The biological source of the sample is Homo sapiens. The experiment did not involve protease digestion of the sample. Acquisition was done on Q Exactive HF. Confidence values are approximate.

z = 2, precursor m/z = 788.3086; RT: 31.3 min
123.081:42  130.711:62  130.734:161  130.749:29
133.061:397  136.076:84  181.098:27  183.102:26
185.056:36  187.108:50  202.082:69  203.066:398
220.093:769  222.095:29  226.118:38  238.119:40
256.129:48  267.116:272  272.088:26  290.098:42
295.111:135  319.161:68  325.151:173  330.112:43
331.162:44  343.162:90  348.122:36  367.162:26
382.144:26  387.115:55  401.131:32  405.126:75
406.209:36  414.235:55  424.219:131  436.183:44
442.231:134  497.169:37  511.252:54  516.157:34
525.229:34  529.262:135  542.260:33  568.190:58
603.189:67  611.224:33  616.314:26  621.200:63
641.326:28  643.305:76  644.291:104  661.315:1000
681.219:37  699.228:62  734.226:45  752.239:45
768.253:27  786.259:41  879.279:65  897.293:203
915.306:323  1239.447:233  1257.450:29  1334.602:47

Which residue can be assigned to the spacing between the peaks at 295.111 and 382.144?
The interval measures 87.033 and matches serine (S), residue mass 87.032.

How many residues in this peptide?
It has 15 residues.

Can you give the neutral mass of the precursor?
By the relation M = (m/z − 1.00728) × 2, M is 1574.603 Da.

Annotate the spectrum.
133.06 -> y1 +N; 220.09 -> y2 +S; 319.16 -> y3 +V; 661.32 -> y7; 295.11 -> b2 +MY; 382.14 -> b3 +S; 497.17 -> b4 +D; 699.23 -> b6 +SD; 786.26 -> b7 +S; 915.31 -> b8 +E; 1257.45 -> b12; 202.08 -> y2-H2O; 203.07 -> y2-NH3; 643.31 -> y7-H2O; 644.29 -> y7-NH3; 681.22 -> b6-H2O; 768.25 -> b7-H2O; 897.29 -> b8-H2O; 1239.45 -> b12-H2O; 267.12 -> a2; 187.11 -> internal SV; 238.12 -> internal PTG-H2O; 256.13 -> internal PTG; 272.09 -> internal SDS-H2O; 290.10 -> internal SDS; 331.16 -> internal GSVS; 343.16 -> internal PTGS; 405.13 -> internal SDSD; 442.23 -> internal PTGSV; 529.26 -> internal PTGSVS; 136.08 -> Imm-Y

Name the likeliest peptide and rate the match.
* MYSDSDSEPTGSVSN (99%)

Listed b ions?
b2, b3, b4, b6, b7, b8 and b12.

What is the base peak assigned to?
Peak at m/z 661.315, assigned y7: the last 7 residues (PTGSVSN), charge 1+.

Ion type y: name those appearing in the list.
y1, y2, y3 and y7.

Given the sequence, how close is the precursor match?
m/z (calc) = 788.3094; error = -1.0 ppm.